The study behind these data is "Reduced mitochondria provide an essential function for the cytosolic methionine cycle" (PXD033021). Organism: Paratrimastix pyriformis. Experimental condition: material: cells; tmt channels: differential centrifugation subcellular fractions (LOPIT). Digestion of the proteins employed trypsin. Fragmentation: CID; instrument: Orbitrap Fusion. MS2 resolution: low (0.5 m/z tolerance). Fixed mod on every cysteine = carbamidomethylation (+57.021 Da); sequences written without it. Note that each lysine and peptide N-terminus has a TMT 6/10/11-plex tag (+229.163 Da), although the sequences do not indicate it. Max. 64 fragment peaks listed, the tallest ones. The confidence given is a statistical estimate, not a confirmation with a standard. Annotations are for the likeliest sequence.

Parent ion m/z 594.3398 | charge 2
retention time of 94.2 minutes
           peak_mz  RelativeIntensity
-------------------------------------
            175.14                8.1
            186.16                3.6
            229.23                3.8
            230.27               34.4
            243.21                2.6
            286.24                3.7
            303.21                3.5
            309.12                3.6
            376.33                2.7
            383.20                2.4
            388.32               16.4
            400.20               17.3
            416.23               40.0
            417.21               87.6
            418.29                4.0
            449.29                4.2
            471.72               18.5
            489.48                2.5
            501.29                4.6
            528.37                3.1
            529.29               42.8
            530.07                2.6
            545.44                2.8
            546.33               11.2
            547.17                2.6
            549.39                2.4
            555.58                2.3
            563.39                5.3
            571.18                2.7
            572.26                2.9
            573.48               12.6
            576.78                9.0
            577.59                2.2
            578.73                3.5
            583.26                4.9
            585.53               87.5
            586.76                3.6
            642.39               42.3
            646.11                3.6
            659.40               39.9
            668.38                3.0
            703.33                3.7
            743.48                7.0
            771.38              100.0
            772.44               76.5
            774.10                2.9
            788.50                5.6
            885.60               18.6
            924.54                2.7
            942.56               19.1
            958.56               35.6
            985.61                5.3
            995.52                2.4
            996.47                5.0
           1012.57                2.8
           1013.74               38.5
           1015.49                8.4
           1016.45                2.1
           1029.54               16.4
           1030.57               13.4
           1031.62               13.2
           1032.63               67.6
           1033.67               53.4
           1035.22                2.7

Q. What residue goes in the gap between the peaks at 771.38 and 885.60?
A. The distance between the peaks is 114.22, which fits the residue mass of asparagine (N), 114.04.

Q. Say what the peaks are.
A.
| m/z | ion |
|---|---|
| 175.14 | y1 |
| 229.23 | y2-NH3 |
| 286.24 | y3-NH3 |
| 303.21 | y3 |
| 388.32 | a1 |
| 400.20 | y4-NH3 |
| 416.23 | b1 |
| 417.21 | y4 |
| 418.29 | y4 M+1 |
| 501.29 | a2 |
| 529.29 | b2 |
| 546.33 | y5 |
| 547.17 | y5 M+1 |
| 585.53 | parent-H2O++ |
| 642.39 | b3 |
| 659.40 | y6 |
| 743.48 | a4 |
| 771.38 | b4 |
| 772.44 | y7 |
| 885.60 | b5 |
| 924.54 | b6-H2O |
| 942.56 | b6 |
| 985.61 | a7 |
| 995.52 | b7-H2O |
| 996.47 | b7-NH3 |

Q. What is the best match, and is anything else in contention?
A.
#1 WLLENGAR - secure

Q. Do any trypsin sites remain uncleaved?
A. There are none.

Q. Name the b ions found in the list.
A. b1, b2, b3, b4, b5 and b6.

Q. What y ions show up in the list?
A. y1, y3, y4, y5, y6 and y7.

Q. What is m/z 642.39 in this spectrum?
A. m/z 642.39 represents b3, namely the first 3 residues (WLL), charge 1+.